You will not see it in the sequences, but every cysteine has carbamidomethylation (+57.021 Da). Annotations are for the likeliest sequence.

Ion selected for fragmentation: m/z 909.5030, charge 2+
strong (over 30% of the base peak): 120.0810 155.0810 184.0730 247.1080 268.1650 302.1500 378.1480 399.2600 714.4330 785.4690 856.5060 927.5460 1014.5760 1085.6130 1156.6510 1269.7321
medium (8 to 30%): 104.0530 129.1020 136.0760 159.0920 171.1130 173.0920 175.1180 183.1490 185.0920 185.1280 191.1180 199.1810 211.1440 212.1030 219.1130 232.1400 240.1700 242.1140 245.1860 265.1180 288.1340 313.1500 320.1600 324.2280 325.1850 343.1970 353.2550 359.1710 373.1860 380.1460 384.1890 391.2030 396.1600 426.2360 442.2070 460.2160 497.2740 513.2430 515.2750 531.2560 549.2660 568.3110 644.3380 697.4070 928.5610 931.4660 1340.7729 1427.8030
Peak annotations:
714.4330 → y6
785.4690 → y7 +A
856.5060 → y8 +A
927.5460 → y9 +A
1014.5760 → y10 +S
1085.6130 → y11 +A
1156.6510 → y12 +A
1269.7321 → y13 +L
1340.7729 → y14 +A
219.1130 → b2 +FA
320.1600 → b3 +T
549.2660 → b6 +ASA
697.4070 → y6-NH3
302.1500 → b3-H2O
373.1860 → b4-H2O
460.2160 → b5-H2O
531.2560 → b6-H2O
644.3380 → b7-H2O
191.1180 → a2
155.0810 → int. AT-H2O
173.0920 → int. AT
183.1490 → int. PL-CO
185.1280 → int. AL
211.1440 → int. PL
324.2280 → int. PLL
343.1970 → int. ASAL
104.0530 → M immonium
120.0810 → F immonium
Putative peptide: FATASALAASAAAPLLMAR[Methyl]
Match probability: 30%

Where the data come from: The sample is from Neurospora crassa. Conditions of this sample: strain: FGSC 2489; genotype: wild type; medium: Vogel's salts, pre-grown on 2% sucrose; treatment: glucomannodextrins; dose: 2 mM; time: 2 minute. Enzymatic digestion was performed using trypsin. The instrument was Q Exactive.